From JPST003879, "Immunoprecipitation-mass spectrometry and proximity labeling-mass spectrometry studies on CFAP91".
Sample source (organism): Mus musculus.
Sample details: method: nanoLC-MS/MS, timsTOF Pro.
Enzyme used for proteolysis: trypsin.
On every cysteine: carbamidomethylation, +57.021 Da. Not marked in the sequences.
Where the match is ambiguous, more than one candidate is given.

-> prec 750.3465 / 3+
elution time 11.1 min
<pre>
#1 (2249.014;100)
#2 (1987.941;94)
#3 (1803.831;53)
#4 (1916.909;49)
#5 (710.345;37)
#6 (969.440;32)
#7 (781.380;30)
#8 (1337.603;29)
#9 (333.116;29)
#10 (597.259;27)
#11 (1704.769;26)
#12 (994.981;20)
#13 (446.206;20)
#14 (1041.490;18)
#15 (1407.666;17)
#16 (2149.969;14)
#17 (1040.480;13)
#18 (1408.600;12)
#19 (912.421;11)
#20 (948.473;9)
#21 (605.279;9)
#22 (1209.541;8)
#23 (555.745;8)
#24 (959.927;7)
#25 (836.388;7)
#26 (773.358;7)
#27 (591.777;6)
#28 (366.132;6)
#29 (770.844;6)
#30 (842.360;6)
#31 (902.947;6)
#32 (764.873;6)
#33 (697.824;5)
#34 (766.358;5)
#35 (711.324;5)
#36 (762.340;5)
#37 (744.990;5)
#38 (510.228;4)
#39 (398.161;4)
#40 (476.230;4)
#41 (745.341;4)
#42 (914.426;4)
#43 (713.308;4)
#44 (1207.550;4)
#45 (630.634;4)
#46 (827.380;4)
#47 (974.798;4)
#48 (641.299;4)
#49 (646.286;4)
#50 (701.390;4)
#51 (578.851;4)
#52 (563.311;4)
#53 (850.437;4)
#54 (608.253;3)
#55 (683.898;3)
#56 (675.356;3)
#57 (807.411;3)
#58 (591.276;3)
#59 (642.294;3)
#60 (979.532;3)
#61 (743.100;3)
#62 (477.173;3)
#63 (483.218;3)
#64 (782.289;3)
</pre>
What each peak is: 510.228 -> y4+, 597.259 -> y5+ +S, 710.345 -> y6+ +L, 781.380 -> y7+ +A, 912.421 -> y8+ +M, 969.440 -> y9+ +G, 1040.480 -> y10+ +A, 1407.666 -> y14+, 1704.769 -> y16+ +CH, 1803.831 -> y17+ +V, 1916.909 -> y18+ +I, 1987.941 -> y19+ +A, 333.116 -> b3+ +TCA, 446.206 -> b4+ +I, 842.360 -> b7+ +VCH, 555.745 -> b10++ +PNG, 1209.541 -> b11+ +V, 605.279 -> b11++, 1337.603 -> b13+ +AG, 2249.014 -> p+
Potential peptides:
  TCAIVCHPNGVAGMALSYDGR - secure, 99%
Chemical formula: C93H149N29O30S3
Theoretical neutral mass: 2248.0187 Da
Precursor error: -0.5 ppm
Explained intensity: 71%
Bonds covered: 13 of 20
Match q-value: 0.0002
Protein's organism: Mus musculus
Order not shown by the fragments: T1-C2, C6-H7, P8-G10, Y18-R21